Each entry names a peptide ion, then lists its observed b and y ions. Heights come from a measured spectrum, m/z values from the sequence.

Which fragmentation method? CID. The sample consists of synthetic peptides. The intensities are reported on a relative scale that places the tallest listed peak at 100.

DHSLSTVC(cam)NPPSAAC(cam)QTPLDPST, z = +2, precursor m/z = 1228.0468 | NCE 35
mass=419.1772, h=4, annotation=y4 / mass=453.2092, h=1, annotation=b4 / mass=532.2613, h=1, annotation=y5 / mass=540.2413, h=2, annotation=b5 / mass=629.3141, h=30, annotation=y6 / mass=641.2889, h=3, annotation=b6
mass=683.8065, h=1, annotation=b13 2+ / mass=719.3250, h=1, annotation=b14 2+ / mass=730.3618, h=9, annotation=y7 / mass=740.3574, h=11, annotation=b7 / mass=799.3403, h=1, annotation=b15 2+ / mass=858.4203, h=3, annotation=y8
mass=863.3696, h=1, annotation=b16 2+ / mass=900.3880, h=15, annotation=b8 / mass=913.8934, h=10, annotation=b17 2+ / mass=962.4198, h=1, annotation=b18 2+ / mass=1014.4309, h=100, annotation=b9 / mass=1018.4510, h=15, annotation=y9
mass=1018.9619, h=15, annotation=b19 2+ / mass=1076.4753, h=55, annotation=b20 2+ / mass=1089.4882, h=10, annotation=y10 / mass=1111.4836, h=8, annotation=b10 / mass=1125.0017, h=2, annotation=b21 2+ / mass=1160.5253, h=6, annotation=y11
mass=1168.5177, h=12, annotation=b22 2+ / mass=1170.5333, h=13, annotation=y22 2+ / mass=1208.5365, h=2, annotation=b11 / mass=1247.5573, h=1, annotation=y12 / mass=1295.5685, h=7, annotation=b12 / mass=1344.6100, h=7, annotation=y13
mass=1366.6056, h=13, annotation=b13 / mass=1437.6427, h=16, annotation=b14 / mass=1441.6627, h=91, annotation=y14 / mass=1555.7057, h=10, annotation=y15 / mass=1597.6733, h=5, annotation=b15 / mass=1715.7363, h=13, annotation=y16
mass=1725.7319, h=12, annotation=b16 / mass=1814.8048, h=2, annotation=y17 / mass=1826.7797, h=37, annotation=b17 / mass=1915.8524, h=2, annotation=y18 / mass=1923.8324, h=1, annotation=b18

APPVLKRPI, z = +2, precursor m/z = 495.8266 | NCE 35
mass=169.0972, h=18, annotation=b2 / mass=229.1547, h=10, annotation=y2 / mass=266.1499, h=5, annotation=b3 / mass=313.7210, h=1, annotation=y5 2+ / mass=363.2552, h=1, annotation=y6 2+ / mass=365.2183, h=9, annotation=b4
mass=381.7529, h=3, annotation=b7 2+ / mass=385.2558, h=14, annotation=y3 / mass=411.7816, h=79, annotation=y7 2+ / mass=430.2793, h=4, annotation=b8 2+ / mass=460.3080, h=99, annotation=y8 2+ / mass=478.3024, h=22, annotation=b5
mass=513.3508, h=21, annotation=y4 / mass=606.3973, h=4, annotation=b6 / mass=626.4348, h=21, annotation=y5 / mass=725.5032, h=11, annotation=y6 / mass=762.4985, h=16, annotation=b7 / mass=822.5560, h=100, annotation=y7
mass=859.5512, h=3, annotation=b8 / mass=919.6088, h=1, annotation=y8

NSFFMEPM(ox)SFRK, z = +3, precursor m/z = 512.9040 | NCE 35
mass=147.1128, h=1, annotation=y1 / mass=152.1106, h=1, annotation=y2 2+ / mass=202.0822, h=9, annotation=b2 / mass=269.1608, h=2, annotation=y4 2+ / mass=303.2139, h=3, annotation=y2 / mass=349.1506, h=15, annotation=b3
mass=391.2049, h=15, annotation=y6 2+ / mass=450.2823, h=2, annotation=y3 / mass=455.7262, h=8, annotation=y7 2+ / mass=496.2191, h=9, annotation=b4 / mass=521.2465, h=16, annotation=y8 2+ / mass=537.3143, h=2, annotation=y4
mass=594.7806, h=58, annotation=y9 2+ / mass=627.2595, h=2, annotation=b5 / mass=668.3149, h=100, annotation=y10 2+ / mass=684.3497, h=3, annotation=y5 / mass=695.7996, h=2, annotation=b11 2+ / mass=711.8309, h=16, annotation=y11 2+
mass=756.3021, h=2, annotation=b6 / mass=781.4025, h=3, annotation=y6 / mass=910.4451, h=1, annotation=y7